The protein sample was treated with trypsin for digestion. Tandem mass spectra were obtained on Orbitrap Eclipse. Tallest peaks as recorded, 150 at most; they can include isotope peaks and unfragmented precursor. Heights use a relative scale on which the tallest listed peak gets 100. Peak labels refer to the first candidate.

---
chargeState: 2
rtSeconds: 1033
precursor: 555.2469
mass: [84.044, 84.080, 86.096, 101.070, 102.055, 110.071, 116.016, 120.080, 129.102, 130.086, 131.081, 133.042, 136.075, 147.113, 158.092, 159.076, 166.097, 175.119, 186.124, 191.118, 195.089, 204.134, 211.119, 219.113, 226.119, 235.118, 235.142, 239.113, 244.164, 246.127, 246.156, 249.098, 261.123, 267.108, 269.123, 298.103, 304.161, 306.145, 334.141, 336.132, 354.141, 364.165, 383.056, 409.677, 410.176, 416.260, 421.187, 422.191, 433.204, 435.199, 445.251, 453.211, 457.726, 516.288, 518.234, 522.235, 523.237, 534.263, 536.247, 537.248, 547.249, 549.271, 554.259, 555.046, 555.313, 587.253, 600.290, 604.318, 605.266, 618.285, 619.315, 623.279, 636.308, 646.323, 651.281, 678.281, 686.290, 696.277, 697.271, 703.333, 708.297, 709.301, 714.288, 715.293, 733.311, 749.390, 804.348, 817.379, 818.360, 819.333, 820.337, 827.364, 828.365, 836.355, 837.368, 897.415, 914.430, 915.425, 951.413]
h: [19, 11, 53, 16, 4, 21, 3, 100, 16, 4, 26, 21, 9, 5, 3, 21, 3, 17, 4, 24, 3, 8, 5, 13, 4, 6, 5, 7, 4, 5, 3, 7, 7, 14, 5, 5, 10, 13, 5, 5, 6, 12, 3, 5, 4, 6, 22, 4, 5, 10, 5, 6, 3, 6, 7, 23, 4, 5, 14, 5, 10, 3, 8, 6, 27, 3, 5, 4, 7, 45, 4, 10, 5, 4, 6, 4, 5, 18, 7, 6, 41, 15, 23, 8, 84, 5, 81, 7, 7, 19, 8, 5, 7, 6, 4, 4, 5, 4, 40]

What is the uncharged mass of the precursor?
1108.479 Da, i.e. (m/z − 1.00728) × 2.

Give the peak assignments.
y1+ 175.119, y2+ 304.161, y3+ 433.204, y4+ 547.249, y5+ 618.285, y6+ 733.311, y7+ 804.348, y8+ 951.413, b2+ 159.076, b3+ 306.145, y1-NH3+ 158.092, a2+ 131.081, internal-AF-CO 191.118, internal-AF 219.113, internal-FAD 334.141, E-H2O immonium 84.044, E immonium 102.055, F immonium 120.080

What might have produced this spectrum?
SAFADANEER
Confidence in the match: near certain
Alternatives: n/a
Looks chimeric with: EHSVTC[+57.0215]IQGETGC[+57.0215]GK [z=3] - y1+ 147.113, y2+ 204.134, b2+ 267.108, b3+ 354.141, y3+ 364.165, y4+ 421.187, b4+ 453.211, y5+ 522.235, b5+ 554.259, y6+ 651.281, y7+ 708.297, b6+ 714.288, y8+ 836.355